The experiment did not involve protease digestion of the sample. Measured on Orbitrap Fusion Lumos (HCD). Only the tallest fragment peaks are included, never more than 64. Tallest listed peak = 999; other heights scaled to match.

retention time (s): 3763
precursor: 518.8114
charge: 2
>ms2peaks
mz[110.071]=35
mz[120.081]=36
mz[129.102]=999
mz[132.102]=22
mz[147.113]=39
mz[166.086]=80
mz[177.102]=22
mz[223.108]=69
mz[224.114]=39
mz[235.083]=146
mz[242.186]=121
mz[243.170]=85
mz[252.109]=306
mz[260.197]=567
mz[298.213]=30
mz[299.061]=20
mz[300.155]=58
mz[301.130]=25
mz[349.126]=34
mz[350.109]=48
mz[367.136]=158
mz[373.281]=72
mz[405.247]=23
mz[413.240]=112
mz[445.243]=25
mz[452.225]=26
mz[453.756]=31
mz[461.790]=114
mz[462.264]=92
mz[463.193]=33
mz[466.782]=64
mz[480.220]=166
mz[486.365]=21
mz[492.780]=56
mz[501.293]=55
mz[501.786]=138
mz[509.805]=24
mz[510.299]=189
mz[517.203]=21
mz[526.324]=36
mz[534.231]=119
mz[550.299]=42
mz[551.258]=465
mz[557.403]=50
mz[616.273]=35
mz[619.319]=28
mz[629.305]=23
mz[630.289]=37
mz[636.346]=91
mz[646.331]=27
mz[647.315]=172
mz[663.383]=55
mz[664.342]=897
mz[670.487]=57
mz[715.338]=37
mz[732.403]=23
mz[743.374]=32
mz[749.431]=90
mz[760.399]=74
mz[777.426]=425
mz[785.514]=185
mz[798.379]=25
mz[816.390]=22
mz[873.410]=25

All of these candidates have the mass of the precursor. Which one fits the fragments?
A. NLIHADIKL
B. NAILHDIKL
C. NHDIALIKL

(C)

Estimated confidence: secure
Peak identities: Imm-H (110.071), y1 (132.102), a2 (224.114), b2-NH3 (235.083), y2-H2O (242.186), y2-NH3 (243.170), b2 (252.109), y2 (260.197), internal IAL (298.213), internal DIA (300.155), b3-H2O (349.126), b3-NH3 (350.109), b3 (367.136), y3 (373.281), internal DIAL (413.240), a4 (452.225), y8²⁺ (461.790), b4-NH3 (463.193), b4 (480.220), y4 (486.365), prec-H2O²⁺ (509.805), prec-NH3²⁺ (510.299), b5-NH3 (534.231), b5 (551.258), y5 (557.403), a6 (636.346), b6-H2O (646.331), b6-NH3 (647.315), b6 (664.342), y6 (670.487), a7 (749.431), b7-NH3 (760.399), b7 (777.426), y7 (785.514)
Likely co-fragmented peptide: YHSLDVTGF [z=2] - y1 (166.086), y2 (223.108), b2 (301.130), b5 (616.273), b6 (715.338), b7 (816.390), b8 (873.410)